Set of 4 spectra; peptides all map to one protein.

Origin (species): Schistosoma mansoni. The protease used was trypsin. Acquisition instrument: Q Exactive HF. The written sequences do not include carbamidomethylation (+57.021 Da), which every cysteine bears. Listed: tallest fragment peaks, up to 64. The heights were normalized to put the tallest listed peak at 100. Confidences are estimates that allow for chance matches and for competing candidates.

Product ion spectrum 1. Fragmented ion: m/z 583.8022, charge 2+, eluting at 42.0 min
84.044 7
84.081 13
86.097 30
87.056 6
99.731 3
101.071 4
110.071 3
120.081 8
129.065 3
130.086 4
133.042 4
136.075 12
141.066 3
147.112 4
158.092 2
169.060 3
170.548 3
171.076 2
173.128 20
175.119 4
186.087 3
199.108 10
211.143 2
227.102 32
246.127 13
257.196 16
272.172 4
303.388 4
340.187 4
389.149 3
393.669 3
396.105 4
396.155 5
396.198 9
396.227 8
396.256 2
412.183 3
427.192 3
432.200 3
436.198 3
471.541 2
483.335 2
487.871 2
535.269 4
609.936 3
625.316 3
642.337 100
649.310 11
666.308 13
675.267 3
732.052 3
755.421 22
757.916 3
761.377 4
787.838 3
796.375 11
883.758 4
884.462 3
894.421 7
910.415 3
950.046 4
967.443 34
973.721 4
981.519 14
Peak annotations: 175.119 -> y1 +R; 272.172 -> y2 +P; 432.200 -> y3 +C; 642.337 -> y5 +PI; 755.421 -> y6 +I; 884.462 -> y7 +E; 981.519 -> y8 +P; 186.087 -> b2 +AN; 412.183 -> b4 +PE; 625.316 -> y5-NH3; 169.060 -> b2-NH3; 158.092 -> a2; 340.187 -> internal PEI; 84.044 -> immonium E-H2O; 86.097 -> immonium L/I; 87.056 -> immonium N; 133.042 -> immonium C(cam)
Ranked matches:
* ANPEIPICPR | confident, 99%

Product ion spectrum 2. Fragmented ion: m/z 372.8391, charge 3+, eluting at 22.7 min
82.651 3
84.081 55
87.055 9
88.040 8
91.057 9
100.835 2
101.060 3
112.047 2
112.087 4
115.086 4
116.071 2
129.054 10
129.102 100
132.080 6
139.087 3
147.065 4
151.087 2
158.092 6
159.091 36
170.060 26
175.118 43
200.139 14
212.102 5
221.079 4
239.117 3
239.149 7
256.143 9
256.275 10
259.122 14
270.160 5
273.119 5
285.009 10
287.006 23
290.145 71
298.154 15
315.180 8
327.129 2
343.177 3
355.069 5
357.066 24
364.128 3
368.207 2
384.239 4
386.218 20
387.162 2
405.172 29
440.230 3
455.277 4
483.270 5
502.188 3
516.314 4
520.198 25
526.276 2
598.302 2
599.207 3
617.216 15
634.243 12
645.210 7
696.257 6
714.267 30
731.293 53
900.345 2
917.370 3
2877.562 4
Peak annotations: 175.118 -> y1 +R; 290.145 -> y2 +D; 405.172 -> y3 +D; 520.198 -> y4 +D; 634.243 -> y5 +N; 731.293 -> y6 +P; 917.370 -> y7 +W; 200.139 -> b2 +AK; 386.218 -> b3 +W; 483.270 -> b4 +P; 158.092 -> y1-NH3; 273.119 -> y2-NH3; 387.162 -> y3-H2O; 502.188 -> y4-H2O; 617.216 -> y5-NH3; 714.267 -> y6-NH3; 900.345 -> y7-NH3; 368.207 -> b3-H2O; 455.277 -> a4; 212.102 -> internal PN; 315.180 -> internal KW; 327.129 -> internal PND; 526.276 -> internal KWPN; 84.081 -> immonium K-NH3; 87.055 -> immonium N; 88.040 -> immonium D; 112.087 -> immonium R-NH3; 159.091 -> immonium W
Ranked matches:
* AKWPNDDDR | confident, 99%

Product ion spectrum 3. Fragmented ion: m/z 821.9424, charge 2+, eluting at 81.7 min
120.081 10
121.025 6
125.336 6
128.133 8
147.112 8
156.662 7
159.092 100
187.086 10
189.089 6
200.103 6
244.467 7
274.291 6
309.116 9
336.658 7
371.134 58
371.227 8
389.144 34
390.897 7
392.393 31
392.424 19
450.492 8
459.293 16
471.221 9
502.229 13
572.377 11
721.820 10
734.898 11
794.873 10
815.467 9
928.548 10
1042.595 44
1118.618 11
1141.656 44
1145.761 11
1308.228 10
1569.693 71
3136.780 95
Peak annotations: 147.112 -> y1 +K; 459.293 -> y4 +AQL; 572.377 -> y5 +I; 815.467 -> y7 +NE; 928.548 -> y8 +L; 1042.595 -> y9 +N; 1141.656 -> y10 +V; 389.144 -> b3 +DSW; 502.229 -> b4 +I; 371.227 -> y3-NH3; 371.134 -> b3-H2O; 200.103 -> internal AQ; 471.221 -> internal NLNE; 159.092 -> immonium W
Ranked matches:
* DSWIVNLNEIAQLK | confident, 99%

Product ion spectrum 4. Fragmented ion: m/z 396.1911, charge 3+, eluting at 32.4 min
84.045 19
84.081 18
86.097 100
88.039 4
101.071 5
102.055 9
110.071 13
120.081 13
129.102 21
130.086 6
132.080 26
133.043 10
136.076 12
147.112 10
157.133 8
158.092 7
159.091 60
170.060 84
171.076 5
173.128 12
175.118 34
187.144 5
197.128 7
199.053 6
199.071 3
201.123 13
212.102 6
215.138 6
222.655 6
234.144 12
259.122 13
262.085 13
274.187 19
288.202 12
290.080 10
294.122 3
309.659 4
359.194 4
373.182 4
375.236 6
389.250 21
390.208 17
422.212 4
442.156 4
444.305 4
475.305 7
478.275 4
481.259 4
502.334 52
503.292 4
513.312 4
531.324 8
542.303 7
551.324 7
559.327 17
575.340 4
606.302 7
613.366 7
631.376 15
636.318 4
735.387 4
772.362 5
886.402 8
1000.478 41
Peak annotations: 175.118 -> y1 +R; 288.202 -> y2 +I; 444.305 -> y3 +R; 222.655 -> y3++; 559.327 -> y4 +D; 1000.478 -> y8; 158.092 -> y1-NH3; 542.303 -> y4-NH3; 772.362 -> y6-NH3; 886.402 -> y7-NH3; 442.156 -> internal PNDD; 86.097 -> immonium L/I; 88.039 -> immonium D; 159.091 -> immonium W
Ranked matches:
* WPNDDDRIR | confident, 99%
Probable second peptide in the scan: SGRPHTVLTQINTR, 4+, precursor 395.72. Ions: 390.208 -> y3; 503.292 -> y4; 636.318 -> b6; 735.387 -> b7

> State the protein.
Alpha-1,4 glucan phosphorylase (A0A3Q0KNL7).

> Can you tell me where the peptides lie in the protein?
AKWPNDDDR (410-418), WPNDDDRIR (412-420), DSWIVNLNEIAQLK (505-518), ANPEIPICPR (588-597).

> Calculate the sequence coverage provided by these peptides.
They account for 35 of the protein's 841 residues (4%).